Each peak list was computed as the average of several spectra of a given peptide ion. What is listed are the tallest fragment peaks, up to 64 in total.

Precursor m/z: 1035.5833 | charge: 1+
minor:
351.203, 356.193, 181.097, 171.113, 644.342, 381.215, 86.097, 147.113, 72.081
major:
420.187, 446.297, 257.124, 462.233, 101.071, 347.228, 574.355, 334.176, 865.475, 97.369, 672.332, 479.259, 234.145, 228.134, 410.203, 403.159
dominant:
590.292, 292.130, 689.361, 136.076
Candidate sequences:
* AVYQQVISK	99%
PTMs: none | Calculated mass: 1034.5760 Da | Protein: Cell division coordinator CpoB (cpoB, P45955) | Order not shown by the fragments: A1-V2
Fragment assignments:
ion	m/z
y1 +K	147.113
y2 +S	234.145
y3 +I	347.228
y4 +V	446.297
y5 +Q	574.355
y7 +YQ	865.475
b2 +AV	171.113
b3 +Y	334.176
b4 +Q	462.233
b5 +Q	590.292
b6 +V	689.361
b6-NH3	672.332
internal QV	228.134
internal QQ	257.124
internal YQ	292.130
internal QQV	356.193
internal YQQ	420.187
V immonium	72.081
L/I immonium	86.097
Q immonium	101.071
Y immonium	136.076

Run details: Biological source: Escherichia coli. Which fragmentation method? HCD.